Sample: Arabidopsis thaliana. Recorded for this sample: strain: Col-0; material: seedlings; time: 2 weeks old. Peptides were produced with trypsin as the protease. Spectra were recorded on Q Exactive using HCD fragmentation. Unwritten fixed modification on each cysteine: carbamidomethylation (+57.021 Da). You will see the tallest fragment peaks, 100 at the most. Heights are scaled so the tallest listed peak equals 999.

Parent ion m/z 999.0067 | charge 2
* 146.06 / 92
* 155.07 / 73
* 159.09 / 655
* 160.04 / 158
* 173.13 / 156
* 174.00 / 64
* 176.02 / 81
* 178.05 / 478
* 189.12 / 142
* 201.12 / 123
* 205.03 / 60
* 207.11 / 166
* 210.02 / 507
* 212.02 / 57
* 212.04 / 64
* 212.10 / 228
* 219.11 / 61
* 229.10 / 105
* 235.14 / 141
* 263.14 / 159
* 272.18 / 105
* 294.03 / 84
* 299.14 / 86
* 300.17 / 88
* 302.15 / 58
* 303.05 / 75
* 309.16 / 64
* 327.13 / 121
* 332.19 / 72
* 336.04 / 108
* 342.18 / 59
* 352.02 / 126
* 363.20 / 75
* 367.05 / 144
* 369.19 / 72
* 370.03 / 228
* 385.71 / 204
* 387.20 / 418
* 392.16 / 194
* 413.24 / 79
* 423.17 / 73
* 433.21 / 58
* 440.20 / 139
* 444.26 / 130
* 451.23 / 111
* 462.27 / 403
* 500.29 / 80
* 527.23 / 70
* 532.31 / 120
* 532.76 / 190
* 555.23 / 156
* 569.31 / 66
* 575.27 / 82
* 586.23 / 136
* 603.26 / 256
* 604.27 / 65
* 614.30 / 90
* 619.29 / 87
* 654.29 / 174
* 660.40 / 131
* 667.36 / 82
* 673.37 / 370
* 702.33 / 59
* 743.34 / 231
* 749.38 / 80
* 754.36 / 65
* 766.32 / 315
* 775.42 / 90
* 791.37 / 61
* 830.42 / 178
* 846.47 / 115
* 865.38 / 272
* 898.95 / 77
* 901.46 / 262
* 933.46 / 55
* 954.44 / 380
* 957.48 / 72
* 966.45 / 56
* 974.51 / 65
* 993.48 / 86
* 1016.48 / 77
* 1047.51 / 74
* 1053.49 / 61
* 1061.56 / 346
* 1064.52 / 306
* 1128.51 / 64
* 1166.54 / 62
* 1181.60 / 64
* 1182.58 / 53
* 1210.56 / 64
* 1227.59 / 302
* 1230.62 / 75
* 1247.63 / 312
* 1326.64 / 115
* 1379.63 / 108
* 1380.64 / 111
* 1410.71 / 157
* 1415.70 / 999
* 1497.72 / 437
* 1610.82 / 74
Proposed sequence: SIWISYWSQADKSLGQK
Chance of being right: 0.99
Mods: none
Error: -3.3 ppm
Matched intensity: 25%
Backbone bonds with an ion: 12 of 16
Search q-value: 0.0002
Matched peaks: 332.19 (y3+); 532.31 (y5+); 660.40 (y6+); 775.42 (y7+); 846.47 (y8+); 974.51 (y9+); 1061.56 (y10+); 1247.63 (y11+); 1410.71 (y12+); 1497.72 (y13+); 749.38 (y13++); 1610.82 (y14+); 898.95 (y15++); 201.12 (b2+); 387.20 (b3+); 500.29 (b4+); 957.48 (y9-NH3+); 1230.62 (y11-NH3+); 369.19 (b3-H2O+); 569.31 (b5-H2O+); 173.13 (a2+); 159.09 (immonium W)